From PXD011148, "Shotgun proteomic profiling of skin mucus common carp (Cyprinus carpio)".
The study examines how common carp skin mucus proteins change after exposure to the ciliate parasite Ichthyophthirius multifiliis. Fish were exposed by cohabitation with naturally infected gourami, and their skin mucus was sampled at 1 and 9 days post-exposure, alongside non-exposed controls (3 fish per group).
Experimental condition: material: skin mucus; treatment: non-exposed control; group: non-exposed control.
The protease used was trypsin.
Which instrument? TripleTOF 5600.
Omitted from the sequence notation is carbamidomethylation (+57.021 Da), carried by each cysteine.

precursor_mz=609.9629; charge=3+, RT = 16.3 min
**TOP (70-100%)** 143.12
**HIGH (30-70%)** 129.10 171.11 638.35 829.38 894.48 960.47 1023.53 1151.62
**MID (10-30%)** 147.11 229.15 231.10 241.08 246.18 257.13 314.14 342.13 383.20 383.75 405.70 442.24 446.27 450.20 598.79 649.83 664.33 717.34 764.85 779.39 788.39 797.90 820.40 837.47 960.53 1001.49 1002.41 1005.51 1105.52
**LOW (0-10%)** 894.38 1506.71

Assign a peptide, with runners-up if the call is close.
1. GIETEM(+15.99)KEGAQQYTVK - 99%

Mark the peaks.
- a2, 143.12
- y1, 147.11
- b2, 171.11
- y2-17, 229.15
- internal ET, 231.10
- y2, 246.18
- internal QQ, 257.13
- b4-18, 383.20
- y5, 638.35
- y11^2, 649.83
- y14-18^2, 820.40
- y14^2, 829.38
- y7, 837.47
- y8, 894.48
- y9-18, 1005.51
- y9, 1023.53
- y10, 1151.62

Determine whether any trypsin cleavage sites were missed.
Total missed: 1 (after K7).

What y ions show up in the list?
y1, y2, y5, y7, y8, y9, y10, y11 and y14.

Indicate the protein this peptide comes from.
Periplakin (A0A8C1TQK6), residues 942 to 957 (not unique: other genes encoding it, 15).